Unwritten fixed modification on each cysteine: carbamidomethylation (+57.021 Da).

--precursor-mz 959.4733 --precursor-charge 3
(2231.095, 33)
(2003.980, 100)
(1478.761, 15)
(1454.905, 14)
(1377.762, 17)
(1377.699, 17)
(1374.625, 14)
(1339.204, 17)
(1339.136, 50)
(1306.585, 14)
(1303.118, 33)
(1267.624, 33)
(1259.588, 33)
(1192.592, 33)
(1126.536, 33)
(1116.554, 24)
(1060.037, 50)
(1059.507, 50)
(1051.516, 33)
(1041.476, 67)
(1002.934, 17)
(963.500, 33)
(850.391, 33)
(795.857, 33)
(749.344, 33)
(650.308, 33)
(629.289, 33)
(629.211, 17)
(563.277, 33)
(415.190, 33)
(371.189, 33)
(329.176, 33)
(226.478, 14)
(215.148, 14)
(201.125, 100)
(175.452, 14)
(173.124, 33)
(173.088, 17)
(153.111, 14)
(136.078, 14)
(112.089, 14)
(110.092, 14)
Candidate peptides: {"TVAADSTLNPTWNEIHYLTVSSSNQK": "90%"}
Theoretical neutral mass: 2875.3988 Da | Mass error: -0.3 ppm
Annotated peaks:
136.078 → Y immonium
201.125 → b2+
563.277 → y5+
650.308 → y6+
963.500 → y9+
1059.507 → y18++
1192.592 → b22-NH3++
1267.624 → y22++
1303.118 → y23++
2003.980 → y17+
2231.095 → y19+

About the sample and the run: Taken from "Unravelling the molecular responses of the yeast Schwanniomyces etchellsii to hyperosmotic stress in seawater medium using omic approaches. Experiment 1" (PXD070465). Recorded for this sample: organism: Schwanniomyces etchellsii; strain: CECT 11406; material: yeast cells. Cleaved with trypsin. The data come from TripleTOF 6600+.